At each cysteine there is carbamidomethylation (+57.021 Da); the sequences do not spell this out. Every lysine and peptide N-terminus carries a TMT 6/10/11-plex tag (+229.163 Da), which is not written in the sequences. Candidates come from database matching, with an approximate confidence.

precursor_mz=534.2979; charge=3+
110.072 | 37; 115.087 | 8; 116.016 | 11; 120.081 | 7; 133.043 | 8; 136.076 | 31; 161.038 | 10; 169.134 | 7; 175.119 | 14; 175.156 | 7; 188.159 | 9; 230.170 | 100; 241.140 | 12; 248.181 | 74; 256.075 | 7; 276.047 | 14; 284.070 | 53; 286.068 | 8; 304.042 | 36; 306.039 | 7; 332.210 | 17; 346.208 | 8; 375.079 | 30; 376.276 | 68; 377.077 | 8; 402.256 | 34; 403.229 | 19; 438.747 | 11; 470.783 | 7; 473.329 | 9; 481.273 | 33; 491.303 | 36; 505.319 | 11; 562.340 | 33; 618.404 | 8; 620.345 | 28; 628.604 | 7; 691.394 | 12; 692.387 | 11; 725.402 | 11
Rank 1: HGGPLNAYGEK (99%)
Molecular formula: C66[13C]8H115N17[15N]2O20
Error: -3.5 ppm
Bonds covered: 7 of 10
Protein: Pregnancy zone protein-like (PZP, A0ABI7YCX2)
Organism: Felis catus
Observed mass: 1599.872 Da
Peptide ends: one end was not made by the enzyme
Residues whose order the peaks leave open: H1-G3, P4-L5
Fragment matches: y1 at 376.276; y2 at 505.319; y3 at 562.340; y4 at 725.402; b3 at 481.273; b3²⁺ at 241.140; b5²⁺ at 346.208; b6²⁺ at 403.229; b7²⁺ at 438.747; imm(H) at 110.072; imm(Y) at 136.076; cleaved tag at 230.170

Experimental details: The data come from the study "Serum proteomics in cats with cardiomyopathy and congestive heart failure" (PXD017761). Material from Felis catus was analysed. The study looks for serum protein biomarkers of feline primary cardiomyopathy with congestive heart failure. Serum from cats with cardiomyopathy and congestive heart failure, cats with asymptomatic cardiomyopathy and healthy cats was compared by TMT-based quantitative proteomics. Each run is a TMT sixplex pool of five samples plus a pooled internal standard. The sample: material: serum. Proteolysis was carried out with trypsin. Mass spectrometer: Q Exactive.